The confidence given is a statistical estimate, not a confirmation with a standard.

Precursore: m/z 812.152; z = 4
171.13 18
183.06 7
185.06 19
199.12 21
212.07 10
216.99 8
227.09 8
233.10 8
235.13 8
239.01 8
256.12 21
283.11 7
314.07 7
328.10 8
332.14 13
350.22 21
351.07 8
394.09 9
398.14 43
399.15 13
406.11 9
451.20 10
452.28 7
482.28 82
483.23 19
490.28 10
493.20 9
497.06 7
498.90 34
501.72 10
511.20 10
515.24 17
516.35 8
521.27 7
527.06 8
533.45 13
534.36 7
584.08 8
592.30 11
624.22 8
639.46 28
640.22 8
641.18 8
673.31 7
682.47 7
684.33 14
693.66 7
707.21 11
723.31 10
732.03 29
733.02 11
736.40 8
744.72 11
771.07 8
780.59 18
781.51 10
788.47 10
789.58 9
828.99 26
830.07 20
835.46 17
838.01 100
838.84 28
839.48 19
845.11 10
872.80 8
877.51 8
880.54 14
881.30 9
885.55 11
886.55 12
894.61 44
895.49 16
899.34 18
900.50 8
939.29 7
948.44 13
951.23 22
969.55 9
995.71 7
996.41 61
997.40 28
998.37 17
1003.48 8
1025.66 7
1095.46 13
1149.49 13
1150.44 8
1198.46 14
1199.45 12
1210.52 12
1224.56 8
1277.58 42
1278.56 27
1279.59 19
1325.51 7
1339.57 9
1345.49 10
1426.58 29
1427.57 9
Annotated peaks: y2 = 256.12 | y4 = 482.28 | y6 = 684.33 | y8 = 899.34 | y9 = 996.41 | y9^2 = 498.90 | y11 = 1198.46 | y12 = 1345.49 | y12^2 = 673.31 | b3 = 350.22 | b4 = 451.20 | b7 = 736.40 | b9^2 = 501.72 | b10 = 1149.49 | b11 = 1277.58 | b11^2 = 639.46 | b14^2 = 780.59 | b15^2 = 838.01 | b16^2 = 894.61 | b17^2 = 951.23 | b3-18 = 332.14 | b15-18^2 = 828.99 | b16-18^2 = 885.55 | a2 = 185.06 | y4 M+1 = 483.23 | y8 M+1 = 900.50 | y9 M+1 = 997.40 | b10 M+1 = 1150.44 | y11 M+1 = 1199.45 | b11 M+1 = 1278.56
ID: LVHTTAIEHFQPNADLLFSDPSQSDPETK(+8) (99%)
Modified residues: a heavy SILAC label on K29
Molecular formula: C137[13C]6H217N35[15N]2O49
Explained intensity: 48%
Bond coverage: 16 of 28
Order taken from the database: L1-H3, T5-I7, E8-H9, P12-A14, S19-D20, S22-Q23, S24-D25, P26-E27, T28-K29

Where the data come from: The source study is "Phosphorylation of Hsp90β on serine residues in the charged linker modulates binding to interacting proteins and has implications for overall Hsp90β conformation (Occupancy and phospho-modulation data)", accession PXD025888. The sample under study is from Homo sapiens. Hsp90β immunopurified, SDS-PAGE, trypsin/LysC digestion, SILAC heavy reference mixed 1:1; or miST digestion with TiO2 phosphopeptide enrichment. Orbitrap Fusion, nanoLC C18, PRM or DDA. What were the spectra measured on? Orbitrap Fusion. Expect fragment mass errors of up to 0.5 m/z.